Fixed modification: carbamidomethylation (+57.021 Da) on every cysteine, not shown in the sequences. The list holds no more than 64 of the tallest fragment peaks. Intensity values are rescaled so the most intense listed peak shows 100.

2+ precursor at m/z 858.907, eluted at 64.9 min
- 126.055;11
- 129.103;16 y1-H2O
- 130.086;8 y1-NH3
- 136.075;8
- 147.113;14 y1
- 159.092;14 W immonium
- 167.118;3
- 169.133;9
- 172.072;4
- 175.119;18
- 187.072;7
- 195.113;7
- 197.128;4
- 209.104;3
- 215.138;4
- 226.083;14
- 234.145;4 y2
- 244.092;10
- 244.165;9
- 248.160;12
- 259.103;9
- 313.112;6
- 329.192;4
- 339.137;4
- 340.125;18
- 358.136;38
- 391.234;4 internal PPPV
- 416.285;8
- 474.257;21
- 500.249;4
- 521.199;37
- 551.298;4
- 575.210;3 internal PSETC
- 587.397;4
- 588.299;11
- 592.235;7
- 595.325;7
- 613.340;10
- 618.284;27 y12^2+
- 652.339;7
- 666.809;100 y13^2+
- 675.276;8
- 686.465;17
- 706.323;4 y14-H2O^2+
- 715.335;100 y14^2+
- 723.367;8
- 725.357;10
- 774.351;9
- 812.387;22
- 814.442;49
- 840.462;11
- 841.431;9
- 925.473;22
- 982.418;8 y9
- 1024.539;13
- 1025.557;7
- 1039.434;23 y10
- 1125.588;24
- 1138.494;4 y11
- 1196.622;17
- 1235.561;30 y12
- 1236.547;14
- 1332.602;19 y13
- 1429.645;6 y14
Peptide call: WTPPPVGPSETCSSSK - very likely
Calculated mass: 1715.7825 Da | Matched intensity: 41% | Backbone bonds with an ion: 8 of 15 | Source protein: SEC14-like protein 1 (Sec14l1, A8Y5H7) | Precursor neutral mass: 1715.799 Da

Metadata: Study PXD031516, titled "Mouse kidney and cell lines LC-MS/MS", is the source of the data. The biological material was derived from Mus musculus. Recorded for this sample: genotype: wild type. Digested with trypsin. The data were collected using HCD fragmentation.